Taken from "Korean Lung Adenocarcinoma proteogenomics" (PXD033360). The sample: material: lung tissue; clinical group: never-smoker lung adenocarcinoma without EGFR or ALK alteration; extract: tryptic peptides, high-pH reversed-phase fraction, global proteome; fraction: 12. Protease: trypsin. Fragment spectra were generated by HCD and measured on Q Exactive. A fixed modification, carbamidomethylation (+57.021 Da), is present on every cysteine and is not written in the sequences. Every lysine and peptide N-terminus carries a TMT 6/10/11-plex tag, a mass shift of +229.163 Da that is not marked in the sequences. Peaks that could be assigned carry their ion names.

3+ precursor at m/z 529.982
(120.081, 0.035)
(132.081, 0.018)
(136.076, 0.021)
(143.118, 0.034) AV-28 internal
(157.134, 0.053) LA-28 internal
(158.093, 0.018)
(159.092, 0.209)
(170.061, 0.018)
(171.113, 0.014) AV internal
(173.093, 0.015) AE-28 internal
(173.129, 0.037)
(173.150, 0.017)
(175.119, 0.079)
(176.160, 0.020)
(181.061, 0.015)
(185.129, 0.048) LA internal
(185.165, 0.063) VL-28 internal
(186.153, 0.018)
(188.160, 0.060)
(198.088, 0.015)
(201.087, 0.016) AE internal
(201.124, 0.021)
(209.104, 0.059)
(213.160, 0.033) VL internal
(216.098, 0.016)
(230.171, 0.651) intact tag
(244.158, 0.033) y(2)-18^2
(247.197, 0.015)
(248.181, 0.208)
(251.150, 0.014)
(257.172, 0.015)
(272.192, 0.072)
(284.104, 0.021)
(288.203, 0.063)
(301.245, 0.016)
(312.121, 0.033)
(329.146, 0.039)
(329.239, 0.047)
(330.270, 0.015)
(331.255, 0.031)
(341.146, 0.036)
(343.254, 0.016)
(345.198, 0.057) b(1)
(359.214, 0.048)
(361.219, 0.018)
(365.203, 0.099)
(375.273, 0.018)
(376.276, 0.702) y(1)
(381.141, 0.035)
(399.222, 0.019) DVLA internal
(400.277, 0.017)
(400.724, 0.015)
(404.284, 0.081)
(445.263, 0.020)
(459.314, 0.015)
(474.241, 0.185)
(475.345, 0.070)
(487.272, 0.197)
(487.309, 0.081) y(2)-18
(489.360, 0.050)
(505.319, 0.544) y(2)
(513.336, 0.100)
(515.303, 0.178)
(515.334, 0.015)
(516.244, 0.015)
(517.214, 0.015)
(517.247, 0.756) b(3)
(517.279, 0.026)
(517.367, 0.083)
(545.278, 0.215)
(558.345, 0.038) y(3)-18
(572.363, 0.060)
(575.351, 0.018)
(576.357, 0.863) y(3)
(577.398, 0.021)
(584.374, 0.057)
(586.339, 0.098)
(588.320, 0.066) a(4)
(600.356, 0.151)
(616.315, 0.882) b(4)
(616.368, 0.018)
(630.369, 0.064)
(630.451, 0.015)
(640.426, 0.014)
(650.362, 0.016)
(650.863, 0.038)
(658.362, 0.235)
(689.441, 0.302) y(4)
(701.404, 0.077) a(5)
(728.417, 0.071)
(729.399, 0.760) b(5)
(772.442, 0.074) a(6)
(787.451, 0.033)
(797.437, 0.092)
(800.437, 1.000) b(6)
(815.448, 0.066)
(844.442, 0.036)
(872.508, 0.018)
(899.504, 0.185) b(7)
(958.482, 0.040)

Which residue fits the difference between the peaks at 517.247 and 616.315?
With a residue mass of 99.068, valine (V) matches the gap of 99.068.

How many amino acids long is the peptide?
Its length is 11 residues.

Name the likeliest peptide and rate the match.
1. DGDVLAVIAEK (confidence 0.99)

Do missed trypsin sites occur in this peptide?
No.

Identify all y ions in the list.
y1, y2, y3 and y4.

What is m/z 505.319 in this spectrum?
Ion: y(2). m/z: 505.319. Corresponds to the last 2 residues (EK), charge 1+.